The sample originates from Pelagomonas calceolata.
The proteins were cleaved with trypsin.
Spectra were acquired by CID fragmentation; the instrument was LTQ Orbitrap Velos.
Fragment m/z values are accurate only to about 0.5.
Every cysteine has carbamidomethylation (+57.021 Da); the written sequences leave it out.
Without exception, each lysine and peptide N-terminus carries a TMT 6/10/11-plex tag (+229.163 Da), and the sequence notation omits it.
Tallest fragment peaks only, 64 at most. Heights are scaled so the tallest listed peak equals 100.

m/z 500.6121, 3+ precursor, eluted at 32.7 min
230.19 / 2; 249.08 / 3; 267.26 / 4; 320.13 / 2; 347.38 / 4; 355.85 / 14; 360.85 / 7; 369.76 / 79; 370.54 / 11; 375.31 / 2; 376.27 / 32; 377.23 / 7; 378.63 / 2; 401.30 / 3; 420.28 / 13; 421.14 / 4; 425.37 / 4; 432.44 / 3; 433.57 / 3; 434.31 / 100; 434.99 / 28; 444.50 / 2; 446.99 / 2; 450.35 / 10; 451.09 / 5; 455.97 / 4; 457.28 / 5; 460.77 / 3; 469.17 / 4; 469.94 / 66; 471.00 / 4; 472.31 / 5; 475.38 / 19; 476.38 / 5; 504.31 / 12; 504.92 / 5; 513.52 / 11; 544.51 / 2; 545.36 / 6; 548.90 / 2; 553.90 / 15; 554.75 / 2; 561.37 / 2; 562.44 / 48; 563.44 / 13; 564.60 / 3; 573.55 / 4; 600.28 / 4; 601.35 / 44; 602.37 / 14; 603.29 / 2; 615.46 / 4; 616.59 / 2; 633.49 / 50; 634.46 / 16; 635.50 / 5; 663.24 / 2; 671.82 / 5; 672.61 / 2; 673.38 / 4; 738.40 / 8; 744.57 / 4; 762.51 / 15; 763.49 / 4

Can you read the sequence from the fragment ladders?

A neutral mass of 1498.814 Da follows from the precursor at m/z 500.6121 with charge 3+.

y series read C-terminus first; origin at water plus a proton (19.018):
y1 376.27: +357.25 = K(+229.16)
y2 475.38: +99.11 = V
y3 562.44: +87.06 = S
y4 633.49: +71.05 = A
y5 762.51: +129.02 = E
The gap from the last y ion to the whole peptide (MH+) is 737.31, which corresponds to residues not identified by this step

Series: b; read from: N-terminus; start: a proton (1.007):
b2 401.30: +400.29 = a gap, perhaps G + N, after taking off the terminal +229.16
b3 472.31: +71.01 = A
b4 601.35: +129.04 = E
b5 738.40: +137.05 = H

Together the steps give <gap 400.29>AEHEASVK, with each open stretch written as its mass.

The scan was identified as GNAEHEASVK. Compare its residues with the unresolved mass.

400.29 = [+229.1629]-GN (calculated 400.227)
Calculated mass 1498.815 Da; observed 1498.814 Da.

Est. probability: 99%
Peaks accounted for: b5++ at 369.76; y1 at 376.27; y1 iso1 at 377.23; b2 at 401.30; b6++ at 434.31; y6++ at 450.35; b7++ at 469.94; b3 at 472.31; y2 at 475.38; y2 iso1 at 476.38; b8-H2O++ at 504.31; b8++ at 513.52; y3-NH3 at 545.36; b9-H2O++ at 553.90; y3 at 562.44; y3 iso1 at 563.44; b4 at 601.35; b4 iso1 at 602.37; y4-H2O at 615.46; y4-H2O iso1 at 616.59; y4 at 633.49; y4 iso1 at 634.46; b5 at 738.40; y5 at 762.51; y5 iso1 at 763.49